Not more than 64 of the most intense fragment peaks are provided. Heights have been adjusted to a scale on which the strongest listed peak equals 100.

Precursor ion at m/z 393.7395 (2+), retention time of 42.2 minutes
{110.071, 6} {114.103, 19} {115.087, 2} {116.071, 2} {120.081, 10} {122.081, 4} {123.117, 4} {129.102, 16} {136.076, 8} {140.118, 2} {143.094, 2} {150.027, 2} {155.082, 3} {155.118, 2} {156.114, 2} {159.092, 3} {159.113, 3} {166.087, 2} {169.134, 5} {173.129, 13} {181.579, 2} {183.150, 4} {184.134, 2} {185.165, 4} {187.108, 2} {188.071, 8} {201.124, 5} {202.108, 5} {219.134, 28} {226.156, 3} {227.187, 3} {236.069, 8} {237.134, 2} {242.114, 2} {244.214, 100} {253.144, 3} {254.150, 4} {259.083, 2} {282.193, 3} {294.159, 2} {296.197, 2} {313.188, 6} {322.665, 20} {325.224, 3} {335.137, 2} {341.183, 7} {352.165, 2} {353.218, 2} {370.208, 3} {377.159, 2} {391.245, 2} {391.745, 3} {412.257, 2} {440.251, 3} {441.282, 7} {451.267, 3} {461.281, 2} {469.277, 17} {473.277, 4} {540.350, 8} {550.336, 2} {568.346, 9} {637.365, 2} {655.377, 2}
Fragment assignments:
219.13: y2
370.21: b4
469.28: b5
568.35: b6
655.38: b7
201.12: y2-18
451.27: b5-18
550.34: b6-18
637.37: b7-18
441.28: a5
540.35: a6
Interpretation: KSGPVVSL - 75% or PKDKVSL - 20%

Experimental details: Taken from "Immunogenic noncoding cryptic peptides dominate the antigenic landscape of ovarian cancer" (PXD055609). Material from Homo sapiens was analysed. The study asks whether HLA class I presents immunogenic cryptic peptides from noncoding genomic regions in ovarian cancer. HLA-I immunopeptidomics combined with RNA sequencing was applied to five metastatic ovarian tumors, and prioritized cryptic peptides were tested for stimulation of autologous CD8+ T cells. Sample conditions: clinical group: metastatic ovarian cancer; extract: HLA class I immunopeptidome. The peptides were analyzed without enzymatic digestion. Data were collected with HCD fragmentation on Orbitrap Eclipse.